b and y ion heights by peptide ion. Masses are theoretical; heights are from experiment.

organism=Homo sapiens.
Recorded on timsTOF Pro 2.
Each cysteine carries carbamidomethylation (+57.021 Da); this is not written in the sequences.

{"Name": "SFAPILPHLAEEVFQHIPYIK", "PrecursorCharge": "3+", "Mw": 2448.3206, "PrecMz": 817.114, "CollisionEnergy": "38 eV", "Mz": [432.242, 516.282, 520.313, 629.366, 633.397, 737.390, 770.456, 776.414, 862.462, 910.988, 965.515, 1045.583, 1072.599, 1108.117, 1144.651, 1305.684, 1404.752, 1473.774], "ab": [680, 576, 1000, 688, 584, 456, 328, 560, 456, 456, 456, 488, 784, 576, 392, 400, 344, 160], "ion": ["b8^2", "b5", "y4", "b6", "y5", "y12^2", "y6", "b14^2", "y14^2", "y15^2", "b17^2", "y8", "y18^2", "y19^2", "y9", "b12", "b13", "y12"]}

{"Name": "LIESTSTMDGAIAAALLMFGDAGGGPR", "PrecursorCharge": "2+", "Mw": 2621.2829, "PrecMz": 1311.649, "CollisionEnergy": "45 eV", "Mz": [356.218, 514.273, 629.300, 686.322, 732.377, 833.390, 863.418, 964.431, 978.445, 1077.515, 1106.503, 1190.599, 1219.588, 1290.625, 1332.673, 1403.710, 1432.699, 1516.794], "ab": [568, 631, 495, 1000, 705, 779, 316, 926, 379, 695, 421, 316, 284, 337, 589, 326, 474, 337], "ion": ["b3", "y6", "y7", "y8", "b7", "y9", "b8", "y10", "b9", "y11", "b11", "y12", "b12", "b13", "y14", "y15", "b15", "y16"]}

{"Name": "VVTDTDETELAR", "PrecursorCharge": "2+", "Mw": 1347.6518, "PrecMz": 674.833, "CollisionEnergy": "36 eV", "Mz": [246.156, 300.192, 359.240, 415.219, 488.283, 516.266, 589.330, 631.293, 718.373, 760.336, 833.400, 934.448, 1049.475, 1150.522, 1249.591], "ab": [118, 106, 188, 80, 171, 71, 426, 22, 292, 69, 514, 455, 581, 1000, 96], "ion": ["y2", "b3", "y3", "b4", "y4", "b5", "y5", "b6", "y6", "b7", "y7", "y8", "y9", "y10", "y11"]}

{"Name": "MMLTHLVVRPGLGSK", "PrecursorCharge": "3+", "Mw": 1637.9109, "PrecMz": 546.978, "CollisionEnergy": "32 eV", "Mz": [263.088, 404.250, 407.251, 513.327, 541.304, 558.325, 581.856, 632.380, 688.922, 714.426, 727.363, 754.443, 813.494, 912.562, 1025.647, 1162.705], "ab": [639, 426, 1000, 556, 444, 213, 519, 741, 778, 639, 463, 824, 1000, 463, 769, 102], "ion": ["b2", "y4", "y8^2", "y10^2", "b9^2", "y6", "y11^2", "y12^2", "y13^2", "y7", "b6", "y14^2", "y8", "y9", "y10", "y11"]}

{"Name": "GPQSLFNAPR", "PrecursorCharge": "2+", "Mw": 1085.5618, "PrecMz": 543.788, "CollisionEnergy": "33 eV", "Mz": [272.172, 343.209, 457.252, 604.320, 717.404, 804.436, 815.405, 932.495], "ab": [196, 235, 365, 1000, 373, 302, 435, 274], "ion": ["y2", "y3", "y4", "y5", "y6", "y7", "b8", "y8"]}

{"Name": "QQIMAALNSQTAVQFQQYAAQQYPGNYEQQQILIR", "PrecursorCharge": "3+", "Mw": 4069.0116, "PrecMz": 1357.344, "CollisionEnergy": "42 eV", "Mz": [401.287, 572.286, 642.430, 643.323, 729.889, 756.407, 870.450, 974.997, 1085.541, 1357.670, 1458.770], "ab": [609, 467, 400, 543, 1000, 514, 105, 771, 219, 705, 505], "ion": ["y3", "b5", "y5", "b6", "y12^2", "b7", "b8", "y16^2", "b10", "y22^2", "y12"]}

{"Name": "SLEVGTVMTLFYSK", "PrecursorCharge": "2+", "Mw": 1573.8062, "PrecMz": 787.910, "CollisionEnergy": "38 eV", "Mz": [330.166, 397.208, 429.234, 544.277, 587.304, 657.361, 758.408, 817.412, 889.449, 988.517, 1089.565, 1146.586], "ab": [578, 92, 1000, 734, 459, 83, 899, 440, 587, 101, 569, 321], "ion": ["b3", "y3", "b4", "y4", "b6", "y5", "y6", "b8", "y7", "y8", "y9", "y10"]}

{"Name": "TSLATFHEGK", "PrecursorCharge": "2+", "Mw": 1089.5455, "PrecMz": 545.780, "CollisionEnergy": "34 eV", "Mz": [204.134, 333.177, 470.236, 617.304, 718.352, 789.389, 887.426, 902.473, 989.505], "ab": [1000, 478, 528, 335, 658, 460, 323, 56, 335], "ion": ["y2", "y3", "y4", "y5", "y6", "y7", "b8", "y8", "y9"]}

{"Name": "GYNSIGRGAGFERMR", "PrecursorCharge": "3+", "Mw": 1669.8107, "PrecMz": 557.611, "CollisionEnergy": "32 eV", "Mz": [433.719, 591.303, 605.286, 738.372, 748.374, 805.395, 807.402, 866.430, 923.452], "ab": [960, 707, 1000, 747, 120, 907, 973, 667, 960], "ion": ["y7^2", "y4", "b12^2", "y5", "b7", "b8", "y14^2", "y7", "y8"]}

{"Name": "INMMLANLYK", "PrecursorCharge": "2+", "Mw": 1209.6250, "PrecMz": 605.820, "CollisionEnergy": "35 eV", "Mz": [228.134, 310.176, 359.175, 423.260, 490.215, 537.303, 608.340, 674.336, 721.424, 788.379, 852.465, 983.505, 1097.548], "ab": [572, 133, 50, 355, 478, 167, 517, 472, 1000, 344, 250, 50, 572], "ion": ["b2", "y2", "b3", "y3", "b4", "y4", "y5", "b6", "y6", "b7", "y7", "y8", "y9"]}